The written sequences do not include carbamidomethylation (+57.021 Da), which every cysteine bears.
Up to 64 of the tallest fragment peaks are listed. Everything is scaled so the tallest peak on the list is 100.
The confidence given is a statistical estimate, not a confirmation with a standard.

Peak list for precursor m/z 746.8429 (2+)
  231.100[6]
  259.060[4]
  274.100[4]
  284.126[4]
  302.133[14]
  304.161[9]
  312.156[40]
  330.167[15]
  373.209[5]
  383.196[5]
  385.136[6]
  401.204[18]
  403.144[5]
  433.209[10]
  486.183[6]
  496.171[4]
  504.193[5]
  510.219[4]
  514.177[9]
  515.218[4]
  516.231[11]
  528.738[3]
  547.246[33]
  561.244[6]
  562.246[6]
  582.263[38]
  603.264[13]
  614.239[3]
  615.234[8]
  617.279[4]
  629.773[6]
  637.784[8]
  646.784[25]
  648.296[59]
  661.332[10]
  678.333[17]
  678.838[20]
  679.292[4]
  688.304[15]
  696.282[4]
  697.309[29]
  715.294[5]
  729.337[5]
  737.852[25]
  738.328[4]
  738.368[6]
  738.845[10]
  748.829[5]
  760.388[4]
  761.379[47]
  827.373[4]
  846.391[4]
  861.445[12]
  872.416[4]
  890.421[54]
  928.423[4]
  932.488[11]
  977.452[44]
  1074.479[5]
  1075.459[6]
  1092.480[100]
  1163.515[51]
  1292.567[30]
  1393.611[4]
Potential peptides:
- VTEAN[+0.9840]SELTNEER (confidence 99%)
Calculated monoisotopic mass: 1491.6689 Da | Precursor mass error: +1.6 ppm | Matched intensity: 76% | Backbone bonds with an ion: 11 of 12 | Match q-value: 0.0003 | Neutral mass: 1491.671 Da
Peaks accounted for: [(231.100, "internal TE"), (284.126, "internal TEA-H2O"), (302.133, "internal TEA"), (304.161, "y2"), (312.156, "b3-H2O"), (330.167, "b3"), (373.209, "a4"), (383.196, "b4-H2O"), (401.204, "b4"), (403.144, "internal EAN[+0.9840]S"), (433.209, "y3"), (516.231, "b5"), (547.246, "y4"), (582.263, "y10^2"), (603.264, "b6"), (637.784, "y11-H2O^2"), (646.784, "y11^2"), (648.296, "y5"), (688.304, "y12-H2O^2"), (697.309, "y12^2"), (738.328, "parent-NH3^2"), (761.379, "y6"), (827.373, "b8-H2O"), (872.416, "y7-H2O"), (890.421, "y7"), (928.423, "b9-H2O"), (977.452, "y8"), (1074.479, "y9-H2O"), (1075.459, "y9-NH3"), (1092.480, "y9"), (1163.515, "y10"), (1292.567, "y11"), (1393.611, "y12")]

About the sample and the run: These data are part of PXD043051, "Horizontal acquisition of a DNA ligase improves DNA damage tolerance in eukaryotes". Sample source (organism): Adineta vaga. Conditions of this sample: material: whole animal soluble protein extract. The protease used was trypsin. These spectra were measured on timsTOF Pro.